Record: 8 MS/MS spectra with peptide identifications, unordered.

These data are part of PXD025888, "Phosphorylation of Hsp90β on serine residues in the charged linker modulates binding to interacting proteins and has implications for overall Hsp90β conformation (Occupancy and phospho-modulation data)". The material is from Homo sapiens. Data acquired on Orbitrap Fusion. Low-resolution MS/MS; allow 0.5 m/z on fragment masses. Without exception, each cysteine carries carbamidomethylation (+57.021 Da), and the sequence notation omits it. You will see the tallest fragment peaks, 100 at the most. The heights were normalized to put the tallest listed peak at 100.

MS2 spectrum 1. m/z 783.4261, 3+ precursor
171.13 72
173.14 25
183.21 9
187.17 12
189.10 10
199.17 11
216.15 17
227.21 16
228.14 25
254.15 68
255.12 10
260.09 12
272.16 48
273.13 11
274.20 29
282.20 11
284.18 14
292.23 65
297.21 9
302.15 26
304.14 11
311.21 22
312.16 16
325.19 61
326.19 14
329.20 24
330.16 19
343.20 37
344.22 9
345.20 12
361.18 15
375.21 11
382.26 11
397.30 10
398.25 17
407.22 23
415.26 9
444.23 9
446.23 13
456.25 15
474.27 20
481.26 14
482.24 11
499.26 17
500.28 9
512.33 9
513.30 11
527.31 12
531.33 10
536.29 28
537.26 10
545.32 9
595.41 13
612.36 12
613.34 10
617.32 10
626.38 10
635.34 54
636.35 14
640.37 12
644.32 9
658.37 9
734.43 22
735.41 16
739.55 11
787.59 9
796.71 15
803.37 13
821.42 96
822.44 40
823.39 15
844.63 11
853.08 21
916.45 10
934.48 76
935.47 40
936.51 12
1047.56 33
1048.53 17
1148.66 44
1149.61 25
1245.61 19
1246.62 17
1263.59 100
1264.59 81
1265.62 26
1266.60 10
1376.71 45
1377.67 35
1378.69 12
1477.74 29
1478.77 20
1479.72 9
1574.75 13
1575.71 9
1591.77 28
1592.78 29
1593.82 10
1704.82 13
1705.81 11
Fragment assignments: y2+ = 292.23, y3+ = 407.22, y4+ = 536.29, y5+ = 635.34, y6+ = 734.43, y7+ = 821.42, y8+ = 934.48, y9+ = 1047.56, y10+ = 1148.66, y11+ = 1263.59, y12+ = 1376.71, y13+ = 1477.74, y13++ = 739.55, y14+ = 1591.77, y14++ = 796.71, y15+ = 1704.82, y15++ = 853.08, b2+ = 171.13, b3+ = 272.16, b4+ = 343.20, b5+ = 474.27, b7+ = 644.32, y2-H2O+ = 274.20, y5-H2O+ = 617.32, y7-H2O+ = 803.37, y8-H2O+ = 916.45, b3-H2O+ = 254.15, b4-H2O+ = 325.19, b5-H2O+ = 456.25, b7-H2O+ = 626.38, a5+ = 446.23, b6+ or y14+++ = 531.33, y4+ isotope = 537.26, y5+ isotope = 636.35, y7+ isotope = 822.44, y8+ isotope = 935.47, y9+ isotope = 1048.53, y10+ isotope = 1149.61, y11+ isotope = 1264.59, y12+ isotope = 1377.67, y13+ isotope = 1478.77, y14+ isotope = 1592.78, y15+ isotope = 1705.81
Peptide candidates: {"AVTAMGILNTIDTLLSVVEDHK(+8)": "99%"}

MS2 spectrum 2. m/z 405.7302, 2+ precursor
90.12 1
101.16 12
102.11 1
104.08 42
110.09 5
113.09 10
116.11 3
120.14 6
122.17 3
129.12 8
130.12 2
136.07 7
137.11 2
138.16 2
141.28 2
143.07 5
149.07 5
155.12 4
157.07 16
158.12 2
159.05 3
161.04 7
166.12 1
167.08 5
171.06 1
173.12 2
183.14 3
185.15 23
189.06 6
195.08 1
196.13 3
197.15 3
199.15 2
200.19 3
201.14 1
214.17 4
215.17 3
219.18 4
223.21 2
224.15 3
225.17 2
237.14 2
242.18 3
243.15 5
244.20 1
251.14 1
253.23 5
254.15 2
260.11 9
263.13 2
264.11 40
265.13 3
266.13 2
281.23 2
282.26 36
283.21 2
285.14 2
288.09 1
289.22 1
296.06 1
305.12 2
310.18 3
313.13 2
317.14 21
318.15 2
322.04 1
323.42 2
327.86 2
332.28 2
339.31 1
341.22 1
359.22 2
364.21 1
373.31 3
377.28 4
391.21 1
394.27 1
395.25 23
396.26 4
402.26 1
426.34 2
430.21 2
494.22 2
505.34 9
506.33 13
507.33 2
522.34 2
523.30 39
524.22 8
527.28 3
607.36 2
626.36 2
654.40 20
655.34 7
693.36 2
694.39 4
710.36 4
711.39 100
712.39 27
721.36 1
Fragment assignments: y1+ = 185.15, y2+ = 282.26, y3+ = 395.25, y4+ = 523.30, y5+ = 654.40, y6+ = 711.39, b2+ = 157.07, b6+ = 626.36, y1-H2O+ = 167.08, y2-H2O+ = 264.11, y3-H2O+ = 377.28, y4-H2O+ = 505.34, y4-NH3+ = 506.33, y6-NH3+ = 694.39, a2+ = 129.12, a3+ = 260.11, imm M = 104.08, y3+ isotope = 396.26, y4-NH3+ isotope = 507.33, y4+ isotope = 524.22, y5+ isotope = 655.34, y6+ isotope = 712.39
Peptide candidates: {"VGMQIPR(+10)": "99%"}

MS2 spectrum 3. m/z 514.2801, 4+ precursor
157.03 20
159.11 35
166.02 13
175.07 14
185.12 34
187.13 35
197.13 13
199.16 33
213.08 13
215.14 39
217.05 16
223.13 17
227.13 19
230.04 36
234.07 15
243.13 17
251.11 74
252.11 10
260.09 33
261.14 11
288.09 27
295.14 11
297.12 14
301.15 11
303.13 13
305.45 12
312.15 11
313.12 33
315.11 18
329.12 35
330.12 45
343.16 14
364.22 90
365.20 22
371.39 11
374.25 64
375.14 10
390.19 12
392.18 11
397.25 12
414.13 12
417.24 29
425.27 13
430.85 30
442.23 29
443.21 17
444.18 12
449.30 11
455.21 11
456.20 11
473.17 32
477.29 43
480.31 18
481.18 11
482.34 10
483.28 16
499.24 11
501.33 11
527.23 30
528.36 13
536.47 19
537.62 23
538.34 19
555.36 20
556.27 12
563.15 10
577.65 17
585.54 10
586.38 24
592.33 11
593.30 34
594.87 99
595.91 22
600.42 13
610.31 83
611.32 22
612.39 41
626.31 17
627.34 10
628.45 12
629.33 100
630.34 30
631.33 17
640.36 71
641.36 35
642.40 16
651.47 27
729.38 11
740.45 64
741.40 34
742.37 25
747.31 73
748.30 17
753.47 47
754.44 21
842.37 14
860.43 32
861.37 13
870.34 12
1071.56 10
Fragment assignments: y1+ = 185.12, y2+ = 313.12, y3+ = 473.17, y4+ = 610.31, y5+ = 747.31, y5++ = 374.25, y6+ = 860.43, y6++ = 430.85, y9++ = 594.87, y10++ = 651.47, b2+ = 251.11, b3+ = 364.22, b4+ = 477.29, b5+ = 640.36, b6+ = 753.47, y2-H2O+ = 295.14, y3-H2O+ = 455.21, y3-NH3+ = 456.20, y6-H2O+ = 842.37, a2+ = 223.13, a4+ = 449.30, b3+ isotope = 365.20, y4+ isotope = 611.32, b5+ isotope = 641.36, y5+ isotope = 748.30, b6+ isotope = 754.44, y6+ isotope = 861.37
Peptide candidates: {"LHLIYLINDVLHHCQR(+10)": "99%"}

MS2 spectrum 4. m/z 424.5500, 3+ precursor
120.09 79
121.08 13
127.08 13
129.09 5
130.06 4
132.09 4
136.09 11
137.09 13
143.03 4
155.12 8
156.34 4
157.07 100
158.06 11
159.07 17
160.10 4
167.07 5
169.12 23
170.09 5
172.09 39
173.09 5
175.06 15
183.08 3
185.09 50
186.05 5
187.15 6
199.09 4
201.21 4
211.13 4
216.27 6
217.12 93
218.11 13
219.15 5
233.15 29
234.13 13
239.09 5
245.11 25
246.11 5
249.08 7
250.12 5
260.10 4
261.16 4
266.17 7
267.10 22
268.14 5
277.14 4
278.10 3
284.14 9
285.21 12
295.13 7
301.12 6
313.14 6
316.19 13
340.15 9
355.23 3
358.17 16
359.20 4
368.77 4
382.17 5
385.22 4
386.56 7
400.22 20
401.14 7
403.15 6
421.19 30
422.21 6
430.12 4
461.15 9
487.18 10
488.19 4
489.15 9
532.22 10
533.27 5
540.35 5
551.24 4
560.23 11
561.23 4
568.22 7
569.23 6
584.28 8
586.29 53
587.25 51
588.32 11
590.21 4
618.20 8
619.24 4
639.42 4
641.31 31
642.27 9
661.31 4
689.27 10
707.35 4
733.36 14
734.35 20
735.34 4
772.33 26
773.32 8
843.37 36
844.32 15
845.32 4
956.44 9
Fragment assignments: y1+ = 155.12, y2+ = 284.14, y3+ = 421.19, y4+ = 584.28, y5+ = 641.31, y6+ = 772.33, y7+ = 843.37, y8+ = 956.44, b2+ = 185.09, b3+ = 316.19, y1-H2O+ = 137.09, y2-H2O+ = 266.17, y2-NH3+ = 267.10, y3-H2O+ = 403.15, b2-H2O+ = 167.07, a2+ = 157.07, imm Y = 136.09, y5+ isotope = 642.27, y6+ isotope = 773.32, y7+ isotope = 844.32
Peptide candidates: {"ALMLAMGYHEK(+8)": "99%"}

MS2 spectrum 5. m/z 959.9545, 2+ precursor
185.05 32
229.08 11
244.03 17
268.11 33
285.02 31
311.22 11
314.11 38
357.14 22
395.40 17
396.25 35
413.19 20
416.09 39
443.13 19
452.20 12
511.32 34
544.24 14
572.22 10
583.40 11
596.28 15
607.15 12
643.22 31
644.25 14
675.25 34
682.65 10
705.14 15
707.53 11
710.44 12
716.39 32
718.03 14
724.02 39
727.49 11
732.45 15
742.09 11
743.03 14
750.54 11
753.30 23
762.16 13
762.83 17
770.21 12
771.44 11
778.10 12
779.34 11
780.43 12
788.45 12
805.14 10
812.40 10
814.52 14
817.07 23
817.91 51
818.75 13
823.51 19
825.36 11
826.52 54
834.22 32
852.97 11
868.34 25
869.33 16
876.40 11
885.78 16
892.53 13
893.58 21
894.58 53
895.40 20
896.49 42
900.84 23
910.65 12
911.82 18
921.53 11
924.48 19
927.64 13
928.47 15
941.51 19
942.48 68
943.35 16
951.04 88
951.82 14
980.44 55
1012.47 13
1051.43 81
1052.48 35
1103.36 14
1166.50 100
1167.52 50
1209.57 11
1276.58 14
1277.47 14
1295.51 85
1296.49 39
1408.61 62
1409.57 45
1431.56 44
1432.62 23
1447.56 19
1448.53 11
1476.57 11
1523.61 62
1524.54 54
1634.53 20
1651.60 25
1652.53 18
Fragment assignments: y1+ = 185.05, y2+ = 314.11, y3+ = 443.13, y4+ = 572.22, y5+ = 643.22, y6+ = 779.34, y8+ = 980.44, y9+ = 1051.43, y10+ = 1166.50, y11+ = 1295.51, y12+ = 1408.61, y13+ = 1523.61, y14+ = 1651.60, y14++ = 826.52, y15++ = 894.58, b2+ = 268.11, b3+ = 396.25, b4+ = 511.32, b6+ = 753.30, b7+ = 868.34, b11+ = 1276.58, b13+ = 1476.57, y7-NH3+ = 876.40, a5+ = 596.28, precursor-H2O++ = 951.04, y5+ isotope = 644.25, b7+ isotope = 869.33, y9+ isotope = 1052.48, y10+ isotope = 1167.52, b11+ isotope = 1277.47, y11+ isotope = 1296.49, y12+ isotope = 1409.57, y13+ isotope = 1524.54, y14+ isotope = 1652.53
Peptide candidates: {"MK(+8)QDLEDASNK(+8)AEEER(+10)": "99%"}

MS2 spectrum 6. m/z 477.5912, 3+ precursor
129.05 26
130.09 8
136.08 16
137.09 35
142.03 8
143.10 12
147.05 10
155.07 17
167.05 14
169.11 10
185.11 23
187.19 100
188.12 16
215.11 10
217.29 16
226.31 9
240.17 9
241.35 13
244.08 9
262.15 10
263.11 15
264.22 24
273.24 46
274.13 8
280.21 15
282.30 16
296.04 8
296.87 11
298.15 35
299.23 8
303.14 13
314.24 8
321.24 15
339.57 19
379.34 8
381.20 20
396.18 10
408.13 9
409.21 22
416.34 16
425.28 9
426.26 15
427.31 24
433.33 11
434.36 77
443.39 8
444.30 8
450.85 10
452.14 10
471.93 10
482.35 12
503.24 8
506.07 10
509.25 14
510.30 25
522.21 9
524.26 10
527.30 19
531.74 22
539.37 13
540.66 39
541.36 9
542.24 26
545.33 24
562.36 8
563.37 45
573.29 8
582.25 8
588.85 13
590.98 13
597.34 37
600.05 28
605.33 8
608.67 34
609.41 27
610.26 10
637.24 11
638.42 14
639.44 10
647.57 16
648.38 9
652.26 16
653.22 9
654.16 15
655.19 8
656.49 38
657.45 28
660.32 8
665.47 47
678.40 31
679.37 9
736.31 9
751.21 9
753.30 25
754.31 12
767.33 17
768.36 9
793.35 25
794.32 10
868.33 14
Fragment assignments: y1+ = 155.07, y2+ = 321.24, y3+ = 434.36, y4+ = 563.37, y5+ = 678.40, y6+ = 793.35, y9++ = 608.67, y10++ = 665.47, b2+ = 215.11, b3+ = 381.20, b4+ = 510.30, b5+ = 638.42, b6+ = 753.30, b7+ = 868.33, y1-H2O+ = 137.09, y3-H2O+ = 416.34, y4-H2O+ = 545.33, a2+ = 187.19, y5+ isotope = 679.37, b6+ isotope = 754.31, y6+ isotope = 794.32
Peptide candidates: {"TLR(+10)EQDDELR(+10)K(+8)": "99%"}

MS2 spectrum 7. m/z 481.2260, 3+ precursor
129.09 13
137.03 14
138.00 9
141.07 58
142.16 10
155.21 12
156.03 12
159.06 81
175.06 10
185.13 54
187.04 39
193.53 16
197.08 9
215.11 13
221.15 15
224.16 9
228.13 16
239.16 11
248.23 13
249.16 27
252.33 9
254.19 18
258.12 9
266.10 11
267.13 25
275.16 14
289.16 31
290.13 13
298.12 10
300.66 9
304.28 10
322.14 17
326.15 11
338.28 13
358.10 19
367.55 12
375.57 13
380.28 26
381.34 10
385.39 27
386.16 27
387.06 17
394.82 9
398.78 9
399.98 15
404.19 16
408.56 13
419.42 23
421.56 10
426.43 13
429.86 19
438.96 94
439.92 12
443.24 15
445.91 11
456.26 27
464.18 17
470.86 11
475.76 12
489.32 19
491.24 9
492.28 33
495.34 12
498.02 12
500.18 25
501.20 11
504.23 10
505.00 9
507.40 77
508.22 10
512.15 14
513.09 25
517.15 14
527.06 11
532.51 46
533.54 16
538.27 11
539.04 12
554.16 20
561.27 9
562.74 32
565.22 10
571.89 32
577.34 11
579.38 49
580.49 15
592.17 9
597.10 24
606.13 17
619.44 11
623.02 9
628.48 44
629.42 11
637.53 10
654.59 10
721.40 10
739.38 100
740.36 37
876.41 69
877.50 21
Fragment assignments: y1+ = 185.13, y2+ = 322.14, y4+ = 492.28, y5+ = 579.38, y6+ = 739.38, y7+ = 876.41, y7++ = 438.96, y8++ = 507.40, y9++ = 571.89, y10++ = 628.48, b2+ = 187.04, b9++ = 504.23, a2+ = 159.06, y5+ isotope = 580.49, y6+ isotope = 740.36, y7+ isotope = 877.50
Peptide candidates: {"GEIEHHCSGLHR(+10)": "99%"}

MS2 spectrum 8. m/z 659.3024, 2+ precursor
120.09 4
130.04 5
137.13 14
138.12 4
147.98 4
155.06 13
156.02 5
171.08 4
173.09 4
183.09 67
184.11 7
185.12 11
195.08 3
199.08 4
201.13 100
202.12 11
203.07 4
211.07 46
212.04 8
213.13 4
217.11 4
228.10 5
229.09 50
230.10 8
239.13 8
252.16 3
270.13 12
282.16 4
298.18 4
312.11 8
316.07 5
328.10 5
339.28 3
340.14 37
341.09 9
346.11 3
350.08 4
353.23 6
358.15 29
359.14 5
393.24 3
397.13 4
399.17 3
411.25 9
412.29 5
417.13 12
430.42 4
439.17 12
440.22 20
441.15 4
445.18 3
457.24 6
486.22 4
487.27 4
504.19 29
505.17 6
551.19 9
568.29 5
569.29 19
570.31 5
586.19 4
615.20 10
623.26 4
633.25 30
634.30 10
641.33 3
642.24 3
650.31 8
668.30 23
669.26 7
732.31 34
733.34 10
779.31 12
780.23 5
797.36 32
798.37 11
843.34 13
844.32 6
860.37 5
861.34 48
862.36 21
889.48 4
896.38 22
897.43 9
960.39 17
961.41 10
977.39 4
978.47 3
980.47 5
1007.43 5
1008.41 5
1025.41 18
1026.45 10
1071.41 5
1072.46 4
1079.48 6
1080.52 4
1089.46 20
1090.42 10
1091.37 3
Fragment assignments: y1+ = 155.06, y2+ = 270.13, y3+ = 417.13, y4+ = 504.19, y5+ = 633.25, y6+ = 732.31, y7+ = 861.34, y8+ = 960.39, y9+ = 1089.46, b2+ = 229.09, b3+ = 358.15, b4+ = 457.24, b5+ = 586.19, y1-H2O+ = 137.13, y2-H2O+ = 252.16, y3-H2O+ = 399.17, y4-H2O+ = 486.22, y5-H2O+ = 615.20, y7-H2O+ = 843.34, y9-H2O+ = 1071.41, b2-H2O+ = 211.07, b3-H2O+ = 340.14, b4-H2O+ = 439.17, b4-NH3+ = 440.22, b5-H2O+ = 568.29, a2+ = 201.13, b3+ isotope = 359.14, b4-NH3+ isotope = 441.15, y4+ isotope = 505.17, y5+ isotope = 634.30, y6+ isotope = 733.34, y7+ isotope = 862.36, y8+ isotope = 961.41, y9+ isotope = 1090.42
Peptide candidates: {"EVEVEVESM(ox)DK(+8)": "99%"}